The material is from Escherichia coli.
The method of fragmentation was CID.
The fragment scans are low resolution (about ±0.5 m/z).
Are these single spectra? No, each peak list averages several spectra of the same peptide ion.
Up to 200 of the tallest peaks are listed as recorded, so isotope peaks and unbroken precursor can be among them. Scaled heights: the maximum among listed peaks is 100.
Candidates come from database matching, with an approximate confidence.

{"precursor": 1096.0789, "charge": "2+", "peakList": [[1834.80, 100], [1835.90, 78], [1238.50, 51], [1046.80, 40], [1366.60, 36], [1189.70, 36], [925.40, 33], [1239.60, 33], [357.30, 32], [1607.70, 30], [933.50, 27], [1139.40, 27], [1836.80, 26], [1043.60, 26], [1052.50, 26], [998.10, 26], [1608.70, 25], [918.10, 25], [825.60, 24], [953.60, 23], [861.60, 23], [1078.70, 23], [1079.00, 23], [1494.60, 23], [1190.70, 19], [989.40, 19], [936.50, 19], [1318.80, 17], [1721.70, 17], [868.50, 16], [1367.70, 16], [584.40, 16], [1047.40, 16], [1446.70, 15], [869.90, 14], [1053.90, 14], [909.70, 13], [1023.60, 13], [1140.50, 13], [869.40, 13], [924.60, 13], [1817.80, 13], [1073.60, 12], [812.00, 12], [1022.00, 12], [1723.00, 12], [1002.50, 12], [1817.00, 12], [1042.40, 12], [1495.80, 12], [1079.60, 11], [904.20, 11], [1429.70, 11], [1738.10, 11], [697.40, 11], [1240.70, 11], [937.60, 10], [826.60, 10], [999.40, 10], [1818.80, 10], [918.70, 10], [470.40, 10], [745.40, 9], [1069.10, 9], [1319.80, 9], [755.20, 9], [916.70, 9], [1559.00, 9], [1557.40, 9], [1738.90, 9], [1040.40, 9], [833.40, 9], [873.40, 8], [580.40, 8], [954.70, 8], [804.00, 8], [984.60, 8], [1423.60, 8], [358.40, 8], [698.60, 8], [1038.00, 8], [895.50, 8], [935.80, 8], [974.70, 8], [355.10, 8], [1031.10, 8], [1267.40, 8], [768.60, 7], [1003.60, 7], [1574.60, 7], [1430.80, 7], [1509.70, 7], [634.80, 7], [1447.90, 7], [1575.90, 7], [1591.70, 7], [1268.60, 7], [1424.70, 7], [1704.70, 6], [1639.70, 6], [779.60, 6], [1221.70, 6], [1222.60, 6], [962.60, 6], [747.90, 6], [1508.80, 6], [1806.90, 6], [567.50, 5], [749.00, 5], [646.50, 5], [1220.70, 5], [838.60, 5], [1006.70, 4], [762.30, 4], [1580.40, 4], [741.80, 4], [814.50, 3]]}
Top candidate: VPEQYQQEHVQGAINIPLK
Estimated confidence: 0.99
Modifications: none
Formula: C98H155N27O30
Bond coverage: 14 of 18
Fragment matches:
mz,ion
1834.80,b16
1835.90,b16 iso1
1238.50,b10
1046.80,y18++
1366.60,b11
1189.70,y11
1239.60,b10 iso1
357.30,y3
1607.70,b14
933.50,y16++
1139.40,b9
1052.50,y10
998.10,y17++
1608.70,b14 iso1
953.60,y9
1494.60,b13
1190.70,y11 iso1
936.50,y9-NH3
1318.80,y12
1721.70,b15
1367.70,b11 iso1
584.40,y5
1446.70,y13
1140.50,b9 iso1
1002.50,b8
1429.70,y13-NH3
697.40,y6
937.60,y9-NH3 iso1
470.40,y4
745.40,b6
1319.80,y12 iso1
873.40,b7
954.70,y9 iso1
1423.60,b12
358.40,y3 iso1
768.60,y7
1003.60,b8 iso1
1430.80,y13-NH3 iso1
1424.70,b12 iso1
1704.70,b15-NH3
747.90,b13++
1806.90,a16